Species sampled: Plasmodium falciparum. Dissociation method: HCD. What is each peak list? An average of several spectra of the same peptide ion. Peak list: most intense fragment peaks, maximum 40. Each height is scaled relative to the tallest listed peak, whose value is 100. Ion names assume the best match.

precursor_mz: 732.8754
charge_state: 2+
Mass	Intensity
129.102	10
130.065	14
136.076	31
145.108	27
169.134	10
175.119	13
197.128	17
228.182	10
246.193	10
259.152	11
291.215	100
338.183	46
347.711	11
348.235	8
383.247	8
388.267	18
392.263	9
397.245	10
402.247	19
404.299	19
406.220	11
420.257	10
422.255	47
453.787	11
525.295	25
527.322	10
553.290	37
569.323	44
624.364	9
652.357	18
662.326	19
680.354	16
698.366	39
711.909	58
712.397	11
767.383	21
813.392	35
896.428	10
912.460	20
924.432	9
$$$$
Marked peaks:
intact tag	145.108
b1	259.152
y1	291.215
b2	406.220
y2	422.255
a3	525.295
b3	553.290
y3	569.323
a4	624.364
b4	652.357
y4-H2O	680.354
y4	698.366
b5	767.383
y5	813.392
b6	896.428
y6	912.460
Sequence: (itraq4)-NFFVDEFMK(itraq4)
Certainty: confident
Molecular formula: C64[13C]6H101N13[15N]2O17S | Theoretical neutral mass: 1463.7363 Da | Share of listed intensity explained: 55% | Order not fixed by the main ion series: none